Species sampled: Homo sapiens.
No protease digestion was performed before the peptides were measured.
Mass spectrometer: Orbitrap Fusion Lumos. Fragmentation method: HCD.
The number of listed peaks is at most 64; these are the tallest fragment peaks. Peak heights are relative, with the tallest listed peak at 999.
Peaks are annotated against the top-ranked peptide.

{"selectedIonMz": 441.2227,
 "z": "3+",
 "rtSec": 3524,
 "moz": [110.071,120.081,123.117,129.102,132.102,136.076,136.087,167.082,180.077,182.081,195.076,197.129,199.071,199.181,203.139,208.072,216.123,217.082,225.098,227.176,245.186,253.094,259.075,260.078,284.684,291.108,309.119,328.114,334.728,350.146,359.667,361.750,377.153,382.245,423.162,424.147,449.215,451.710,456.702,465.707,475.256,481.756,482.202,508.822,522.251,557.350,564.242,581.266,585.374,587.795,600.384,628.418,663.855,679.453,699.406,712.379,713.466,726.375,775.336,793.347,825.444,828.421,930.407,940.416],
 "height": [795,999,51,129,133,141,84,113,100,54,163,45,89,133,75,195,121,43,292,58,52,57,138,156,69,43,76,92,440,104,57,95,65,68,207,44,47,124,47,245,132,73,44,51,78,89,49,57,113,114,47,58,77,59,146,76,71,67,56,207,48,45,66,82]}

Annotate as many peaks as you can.
132.102 is y1+ +I, 245.186 is y2+ +L, 382.245 is y3+ +H, 726.375 is y6+ +DTQ, 825.444 is y7+ +V, 481.756 is y8++ +H, 587.795 is y10++ +PD, 940.416 is b8+, 227.176 is y2-H2O+, 350.146 is internal PDH, 449.215 is internal PDHV, 482.202 is internal DTQH, 564.242 is internal PDHVD, 110.071 is imm. H, 120.081 is imm. F

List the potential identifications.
{"FPDHVDTQHLI": "99%"}